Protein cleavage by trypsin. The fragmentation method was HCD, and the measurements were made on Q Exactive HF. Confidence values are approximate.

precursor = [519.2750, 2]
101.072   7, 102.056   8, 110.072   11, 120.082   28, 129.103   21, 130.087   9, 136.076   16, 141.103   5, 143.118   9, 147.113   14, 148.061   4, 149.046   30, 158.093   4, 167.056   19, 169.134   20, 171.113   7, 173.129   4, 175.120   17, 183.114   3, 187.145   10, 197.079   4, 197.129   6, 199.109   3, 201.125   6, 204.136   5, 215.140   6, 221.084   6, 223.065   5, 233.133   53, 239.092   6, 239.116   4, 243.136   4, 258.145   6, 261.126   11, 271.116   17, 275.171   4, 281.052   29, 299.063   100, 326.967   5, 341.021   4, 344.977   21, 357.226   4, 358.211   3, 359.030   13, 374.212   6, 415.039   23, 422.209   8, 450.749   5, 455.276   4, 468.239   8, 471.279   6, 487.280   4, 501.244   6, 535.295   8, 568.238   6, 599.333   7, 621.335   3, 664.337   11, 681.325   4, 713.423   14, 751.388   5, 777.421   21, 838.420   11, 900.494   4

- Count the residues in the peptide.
  The peptide is 8 residues long.

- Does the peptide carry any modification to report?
  Yes, it bears oxidation on M1 and oxidation on M6.

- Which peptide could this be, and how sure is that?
  M(ox)ILEIM(ox)QK (0.99)

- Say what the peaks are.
  101.072: imm(Q) | 102.056: imm(E) | 129.103: y1-H2O | 130.087: y1-NH3 | 147.113: y1 | 197.129: b2-CH4SO | 233.133: a2 | 258.145: y2-NH3 | 261.126: b2 | 275.171: y2 | 358.211: y3-CH4SO | 374.212: b3 | 422.209: y3 | 535.295: y4 | 664.337: y5 | 713.423: y6-CH4SO | 777.421: y6

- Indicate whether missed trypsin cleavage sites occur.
  None were missed.

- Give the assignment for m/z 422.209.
  Identity of m/z 422.209: y3 - the last 3 residues (MQK), charge 1+.

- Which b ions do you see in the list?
  b2 and b3.